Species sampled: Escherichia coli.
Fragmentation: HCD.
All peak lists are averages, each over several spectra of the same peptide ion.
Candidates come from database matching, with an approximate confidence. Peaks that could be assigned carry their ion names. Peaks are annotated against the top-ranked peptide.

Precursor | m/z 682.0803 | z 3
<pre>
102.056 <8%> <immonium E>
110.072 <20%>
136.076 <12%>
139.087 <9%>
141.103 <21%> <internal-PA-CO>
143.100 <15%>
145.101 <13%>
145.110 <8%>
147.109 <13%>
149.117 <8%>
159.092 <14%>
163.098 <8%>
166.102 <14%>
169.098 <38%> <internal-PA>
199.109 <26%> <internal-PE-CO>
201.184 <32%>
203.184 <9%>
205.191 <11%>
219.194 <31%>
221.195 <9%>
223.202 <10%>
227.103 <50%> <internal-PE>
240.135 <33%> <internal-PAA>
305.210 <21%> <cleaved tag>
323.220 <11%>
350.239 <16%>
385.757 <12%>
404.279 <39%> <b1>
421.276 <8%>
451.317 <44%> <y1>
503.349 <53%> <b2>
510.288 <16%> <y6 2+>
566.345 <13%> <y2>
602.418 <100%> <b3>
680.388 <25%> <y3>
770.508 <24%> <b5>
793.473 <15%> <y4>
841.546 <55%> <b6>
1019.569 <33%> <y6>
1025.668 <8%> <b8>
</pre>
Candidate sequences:
* [iTRAQ8plex]-VVVPAAIAPEINDK[iTRAQ8plex] (confidence 99%)
Modified residues: an iTRAQ 8-plex tag on the N-terminus and an iTRAQ 8-plex tag on K14; Formula: C79[13C]14H158N22[15N]2O26; Explained intensity: 69%; Backbone bonds with an ion: 10 of 13; Organism: Escherichia coli; Residues the ladder does not order: P4-A5, I7-A8, P9-E10